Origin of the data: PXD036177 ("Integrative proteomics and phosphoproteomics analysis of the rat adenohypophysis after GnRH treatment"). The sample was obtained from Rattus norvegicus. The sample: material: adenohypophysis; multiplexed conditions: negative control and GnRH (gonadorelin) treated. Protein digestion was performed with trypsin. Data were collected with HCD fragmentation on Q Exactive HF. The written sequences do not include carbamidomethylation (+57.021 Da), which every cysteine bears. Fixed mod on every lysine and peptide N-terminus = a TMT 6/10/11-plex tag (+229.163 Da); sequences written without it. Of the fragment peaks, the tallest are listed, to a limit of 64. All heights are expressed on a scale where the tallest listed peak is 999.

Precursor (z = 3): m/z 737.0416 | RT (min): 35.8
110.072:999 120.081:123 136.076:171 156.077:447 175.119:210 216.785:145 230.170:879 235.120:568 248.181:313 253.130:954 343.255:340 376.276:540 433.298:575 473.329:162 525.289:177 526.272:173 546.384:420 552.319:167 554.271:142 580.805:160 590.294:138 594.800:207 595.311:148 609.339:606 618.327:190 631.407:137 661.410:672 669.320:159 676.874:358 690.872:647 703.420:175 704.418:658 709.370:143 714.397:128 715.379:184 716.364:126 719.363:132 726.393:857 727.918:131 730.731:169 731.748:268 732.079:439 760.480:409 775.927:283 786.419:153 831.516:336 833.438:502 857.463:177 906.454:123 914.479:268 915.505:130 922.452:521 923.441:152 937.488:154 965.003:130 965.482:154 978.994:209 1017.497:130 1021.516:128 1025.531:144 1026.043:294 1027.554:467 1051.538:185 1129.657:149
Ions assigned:
- 156.077: y1 +H
- 253.130: y2 +P
- 1021.516: y9
- 715.379: b5
- 786.419: b6 +A
- 857.463: b7 +A
- 914.479: b8 +G
- 1051.538: b9 +H
- 526.272: b9(2+)
- 594.800: b10(2+) +H
- 922.452: b16(2+)
- 978.994: b17(2+) +L
- 235.120: y2-H2O
- 906.454: y8-H2O
- 110.072: H immonium
- 230.170: intact tag
Match: DEAAVAAGHHPDSLWGLPH, 0.99
Modified residues: only the fixed ones
Elemental formula: C96[13C]4H146N27[15N]O29
Calculated monoisotopic mass: 2208.0915 Da
Matched intensity: 32%
Backbone bonds with an ion: 9 of 18
Observed mass: 2208.103 Da
Peptide ends: one end was not made by the enzyme
Order not fixed by the main ion series: D1-V5, P11-G16